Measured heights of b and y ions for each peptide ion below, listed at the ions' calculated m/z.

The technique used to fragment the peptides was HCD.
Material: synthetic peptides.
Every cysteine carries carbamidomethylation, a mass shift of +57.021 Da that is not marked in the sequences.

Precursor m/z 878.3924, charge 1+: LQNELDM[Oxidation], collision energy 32
(166.053 0.50) (y1)
(242.150 1.00) (b2)
(281.080 0.86) (y2)
(356.193 0.60) (b3)
(394.164 0.47) (y3)
(485.235 0.80) (b4)
(598.320 0.12) (b5)
(637.250 0.23) (y5)
(713.346 0.14) (b6)

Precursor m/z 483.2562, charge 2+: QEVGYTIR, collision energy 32
(175.119 0.18) (y1)
(258.108 0.09) (b2)
(288.203 0.07) (y2)
(357.177 0.03) (b3)
(389.251 0.29) (y3)
(552.314 0.18) (y4)
(609.336 1.00) (y5)
(708.404 0.66) (y6)
(837.446 0.10) (y7)

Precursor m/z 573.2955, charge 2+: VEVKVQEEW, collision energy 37
(205.097 0.81) (y1)
(229.118 1.00) (b2)
(328.187 0.17) (b3)
(334.140 0.05) (y2)
(456.282 0.17) (b4)
(555.350 0.23) (b5)
(591.241 0.05) (y4)
(683.409 0.10) (b6)
(690.309 0.03) (y5)
(812.451 0.12) (b7)
(818.404 0.13) (y6)
(917.473 0.17) (y7)
(941.494 0.04) (b8)
(1046.515 0.05) (y8)

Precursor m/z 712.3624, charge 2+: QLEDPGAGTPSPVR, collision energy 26
(175.119 0.03) (y1)
(242.150 0.18) (b2)
(371.193 0.10) (b3)
(371.240 0.06) (y3)
(458.272 0.01) (y4)
(469.756 0.45) (y10++)
(486.219 0.16) (b4)
(527.270 0.08) (y11++)
(555.325 0.35) (y5)
(591.791 0.01) (y12++)
(648.333 0.01) (y13++)
(656.373 0.07) (y6)
(711.331 0.06) (b7)
(713.394 0.38) (y7)
(768.352 0.01) (b8)
(784.431 0.09) (y8)
(841.453 0.11) (y9)
(869.400 0.05) (b9)
(938.505 1.00) (y10)
(1053.532 0.22) (y11)
(1182.575 0.29) (y12)
(1295.659 0.02) (y13)

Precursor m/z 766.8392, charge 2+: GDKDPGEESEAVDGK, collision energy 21
(204.134 0.25) (y2)
(301.151 0.12) (b3)
(319.161 0.11) (y3)
(416.178 1.00) (b4)
(489.267 0.07) (y5)
(616.768 0.06) (y12++)
(680.815 0.36) (y13++)
(699.294 0.05) (b7)
(705.341 0.04) (y7)
(828.337 0.06) (b8)
(834.384 0.07) (y8)
(1020.448 0.05) (y10)
(1117.501 1.00) (y11)
(1214.517 0.07) (b12)
(1232.528 0.25) (y12)
(1329.544 0.33) (b13)

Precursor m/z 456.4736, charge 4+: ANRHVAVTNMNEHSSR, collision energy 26
(175.119 0.08) (y1)
(240.127 0.22) (b4++)
(243.625 0.20) (y4++)
(262.151 0.09) (y2)
(289.662 0.49) (b5++)
(308.146 0.03) (y5++)
(325.180 0.78) (b6++)
(342.188 0.09) (b3)
(349.183 0.37) (y3)
(359.158 0.02) (y9+++)
(365.167 0.07) (y6++)
(374.714 0.25) (b7++)
(425.238 0.11) (b8++)
(430.688 0.16) (y7++)
(479.247 0.99) (b4)
(482.260 0.30) (b9++)
(486.242 0.48) (y4)
(487.709 0.33) (y8++)
(538.233 1.00) (y9++)
(547.780 0.10) (b10++)
(584.617 0.08) (y15+++)
(587.767 0.84) (y10++)
(604.801 0.13) (b11++)
(615.284 0.33) (y5)
(623.286 0.72) (y11++)
(649.353 0.22) (b6)
(669.323 0.09) (b12++)
(672.820 0.06) (y12++)
(729.327 0.28) (y6)
(748.421 0.03) (b7)
(860.368 0.14) (y7)
(974.411 0.11) (y8)
(1075.458 0.11) (y9)

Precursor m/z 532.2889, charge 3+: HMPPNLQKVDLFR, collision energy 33
(175.119 0.15) (y1)
(269.107 0.39) (b2)
(289.131 0.01) (b5++)
(322.187 0.03) (y2)
(325.187 0.02) (y5++)
(389.235 0.02) (y6++)
(435.271 0.18) (y3)
(550.298 0.21) (y4)
(566.827 0.04) (y9++)
(577.255 0.13) (b5)
(615.354 0.22) (y10++)
(649.367 0.27) (y5)
(663.880 1.00) (y11++)
(690.339 0.06) (b6)
(729.400 0.05) (y12++)
(777.462 0.22) (y6)
(818.398 0.02) (b7)
(905.520 0.09) (y7)
(1018.604 0.04) (y8)
(1132.647 0.02) (y9)
(1229.700 0.07) (y10)

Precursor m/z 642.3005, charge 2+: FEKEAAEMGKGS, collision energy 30
(106.050 0.03) (y1)
(163.071 0.07) (y2)
(277.118 0.34) (b2)
(291.166 0.18) (y3)
(348.188 0.27) (y4)
(405.213 0.11) (b3)
(479.228 0.33) (y5)
(504.245 1.00) (y10++)
(534.256 0.38) (b4)
(561.268 0.15) (b10++)
(568.766 0.22) (y11++)
(589.779 0.28) (b11++)
(605.293 0.20) (b5)
(608.271 0.18) (y6)
(676.330 0.13) (b6)
(679.308 0.28) (y7)
(750.345 0.41) (y8)
(805.373 0.19) (b7)
(879.388 0.46) (y9)
(936.413 0.17) (b8)
(993.435 0.22) (b9)
(1007.483 0.45) (y10)
(1136.525 0.06) (y11)

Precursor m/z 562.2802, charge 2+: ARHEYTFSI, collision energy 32
(110.071 0.06) (imm. H)
(132.102 0.40) (y1)
(219.134 1.00) (y2)
(228.146 0.12) (b2)
(247.627 0.08) (b4++)
(329.159 0.37) (b5++)
(365.204 0.16) (b3)
(366.202 0.10) (y3)
(379.683 0.50) (b6++)
(453.217 0.17) (b7++)
(494.247 0.44) (b4)
(496.733 0.28) (b8++)
(630.313 0.04) (y5)
(657.310 0.53) (b5)
(758.358 0.81) (b6)
(759.356 0.29) (y6)
(905.426 0.62) (b7)
(992.458 0.22) (b8)

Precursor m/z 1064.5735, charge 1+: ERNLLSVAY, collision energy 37
(182.081 0.30) (y1)
(253.118 0.21) (y2)
(286.151 0.85) (b2)
(400.194 0.64) (b3)
(513.278 0.24) (b4)
(626.362 0.36) (b5)
(713.394 0.52) (b6)
(812.462 0.24) (b7)
(883.500 0.61) (b8)
(935.531 1.00) (y8)